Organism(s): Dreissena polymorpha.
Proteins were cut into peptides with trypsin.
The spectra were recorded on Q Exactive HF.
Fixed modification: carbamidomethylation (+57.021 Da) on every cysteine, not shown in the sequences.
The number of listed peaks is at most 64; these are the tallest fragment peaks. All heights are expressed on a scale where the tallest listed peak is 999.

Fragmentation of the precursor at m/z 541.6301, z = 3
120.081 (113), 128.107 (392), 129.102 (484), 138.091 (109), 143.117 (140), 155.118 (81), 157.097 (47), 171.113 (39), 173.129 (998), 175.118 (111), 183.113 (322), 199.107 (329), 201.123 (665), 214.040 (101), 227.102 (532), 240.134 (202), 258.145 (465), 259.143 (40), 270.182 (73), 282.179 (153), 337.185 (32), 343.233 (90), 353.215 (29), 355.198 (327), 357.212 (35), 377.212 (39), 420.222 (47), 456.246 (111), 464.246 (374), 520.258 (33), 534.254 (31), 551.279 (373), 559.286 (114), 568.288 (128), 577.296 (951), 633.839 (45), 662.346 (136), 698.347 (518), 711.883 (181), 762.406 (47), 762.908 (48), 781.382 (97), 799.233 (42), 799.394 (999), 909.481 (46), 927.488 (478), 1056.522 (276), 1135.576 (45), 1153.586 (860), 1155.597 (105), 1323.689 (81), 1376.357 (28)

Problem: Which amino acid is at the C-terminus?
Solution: Arginine, R.

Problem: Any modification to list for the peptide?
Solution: Nope.

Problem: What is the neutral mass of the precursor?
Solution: That works out to 1621.868 Da: (m/z − 1.00728) × 3.

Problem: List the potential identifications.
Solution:
1) VTVGLPEKTFSSTTR (confident)

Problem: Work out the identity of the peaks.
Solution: y1 (175.118), y3 (377.212), y4 (464.246), y5 (551.279), y6 (698.347), y7 (799.394), y8 (927.488), y10 (1153.586), y10++ (577.296), y11++ (633.839), y12 (1323.689), y12++ (662.346), y13++ (711.883), y14++ (762.406), b2 (201.123), b4 (357.212), y2-NH3 (259.143), y5-NH3 (534.254), y7-H2O (781.382), y8-H2O (909.481), y9-NH3++ (520.258), y10-H2O (1135.576), y10-H2O++ (568.288), b2-H2O (183.113), b3-H2O (282.179), a2 (173.129), int. VG-CO (129.102), int. GL-CO (143.117), int. VG (157.097), int. GL (171.113), int. PE-CO (199.107), int. PE (227.102), int. EK-H2O (240.134), int. EK (258.145), int. VGL (270.182), int. PEK-H2O (337.185), int. PEK (355.198), int. PEKT (456.246), immonium F (120.081), y14++ iso1 (762.908)

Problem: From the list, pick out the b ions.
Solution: b2 and b4.

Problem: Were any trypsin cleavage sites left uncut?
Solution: 1 left uncut: after K8.

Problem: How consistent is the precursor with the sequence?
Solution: +0.6 ppm, based on a calculated m/z of 541.6298.